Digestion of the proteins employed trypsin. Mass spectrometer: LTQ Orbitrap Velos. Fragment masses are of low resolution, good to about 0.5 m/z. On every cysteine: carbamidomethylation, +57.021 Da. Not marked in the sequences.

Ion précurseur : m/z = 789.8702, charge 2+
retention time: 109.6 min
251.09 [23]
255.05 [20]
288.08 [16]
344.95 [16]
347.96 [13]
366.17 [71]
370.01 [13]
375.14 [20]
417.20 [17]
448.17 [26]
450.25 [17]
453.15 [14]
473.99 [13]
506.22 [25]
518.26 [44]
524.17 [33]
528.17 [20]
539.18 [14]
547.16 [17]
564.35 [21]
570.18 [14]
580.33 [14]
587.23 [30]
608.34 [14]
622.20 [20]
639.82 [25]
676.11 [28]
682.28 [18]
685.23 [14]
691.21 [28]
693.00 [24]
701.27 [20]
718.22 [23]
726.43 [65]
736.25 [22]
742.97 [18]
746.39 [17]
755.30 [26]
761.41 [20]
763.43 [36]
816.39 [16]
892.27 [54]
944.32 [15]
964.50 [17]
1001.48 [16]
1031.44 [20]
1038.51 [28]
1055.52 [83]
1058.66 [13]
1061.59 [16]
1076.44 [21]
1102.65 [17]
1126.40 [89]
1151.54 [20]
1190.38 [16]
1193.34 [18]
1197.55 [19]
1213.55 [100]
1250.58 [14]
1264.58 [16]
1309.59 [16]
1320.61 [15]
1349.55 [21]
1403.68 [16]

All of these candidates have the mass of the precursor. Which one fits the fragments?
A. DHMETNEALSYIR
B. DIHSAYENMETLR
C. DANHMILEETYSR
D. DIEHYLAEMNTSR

DIHSAYENMETLR, labeled B.

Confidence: 99%
Fragment assignments: y10 (1213.55), y9 (1126.40), y8 (1055.52), b3 (366.17), y7 (892.27), y4 (518.26), y6 (763.43), b5 (524.17), y8-NH3 (1038.51), y11²⁺ (676.11), b5-H2O (506.22), y6-NH3 (746.39), b7 (816.39), b10 (1190.38), b9 (1061.59), y2 (288.08), b4 (453.15)